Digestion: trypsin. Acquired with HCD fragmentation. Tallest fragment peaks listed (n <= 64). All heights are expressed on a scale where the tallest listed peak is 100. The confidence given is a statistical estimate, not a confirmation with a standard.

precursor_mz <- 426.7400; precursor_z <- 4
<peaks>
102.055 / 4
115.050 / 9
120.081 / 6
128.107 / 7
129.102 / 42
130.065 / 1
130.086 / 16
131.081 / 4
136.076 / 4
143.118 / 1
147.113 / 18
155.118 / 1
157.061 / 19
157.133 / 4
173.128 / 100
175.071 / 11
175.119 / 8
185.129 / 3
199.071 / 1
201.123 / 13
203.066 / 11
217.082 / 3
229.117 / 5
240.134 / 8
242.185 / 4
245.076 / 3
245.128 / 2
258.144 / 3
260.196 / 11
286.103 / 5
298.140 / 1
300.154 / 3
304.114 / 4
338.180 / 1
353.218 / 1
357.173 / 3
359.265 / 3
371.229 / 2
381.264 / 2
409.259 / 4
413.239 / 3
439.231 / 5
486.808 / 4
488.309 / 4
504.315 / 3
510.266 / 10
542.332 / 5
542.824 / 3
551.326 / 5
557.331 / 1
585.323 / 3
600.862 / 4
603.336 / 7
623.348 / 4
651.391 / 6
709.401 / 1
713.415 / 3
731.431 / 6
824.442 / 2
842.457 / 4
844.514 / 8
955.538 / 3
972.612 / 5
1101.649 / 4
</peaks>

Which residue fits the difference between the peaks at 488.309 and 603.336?
That is a gap of 115.027, so it matches aspartate (D) (residue mass 115.027).

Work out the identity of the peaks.
147.113 y1 +K
260.196 y2 +L
359.265 y3 +V
488.309 y4 +E
603.336 y5 +D
731.431 y6 +K
844.514 y7 +L
972.612 y8 +K
486.808 y8++
1101.649 y9 +E
551.326 y9++
600.862 y10++ +V
651.391 y11++ +T
201.123 b2 +SL
129.102 y1-H2O
130.086 y1-NH3
242.185 y2-H2O
585.323 y5-H2O
713.415 y6-H2O
542.332 y9-H2O++
542.824 y9-NH3++
173.128 a2
175.071 int(SD-CO)
199.071 int(DT-H2O)
203.066 int(SD)
217.082 int(DT)
229.117 int(VE)
240.134 int(EK-H2O)
245.076 int(DE)
258.144 int(EK)
286.103 int(SDT-H2O)
304.114 int(SDT)
353.218 int(EKL-H2O)
371.229 int(EKL)
102.055 immonium E

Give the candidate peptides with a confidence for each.
SLSDTVEKLKDEVLK, confident

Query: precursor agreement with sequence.
The error is -2.6 ppm relative to the theoretical m/z of 426.7411.

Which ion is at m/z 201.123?
For m/z 201.123, the assignment is b2: the first 2 residues (SL), charge 1+.

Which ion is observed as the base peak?
That's a2 at m/z 173.128, in other words the first 2 residues (SL), charge 1+, minus CO.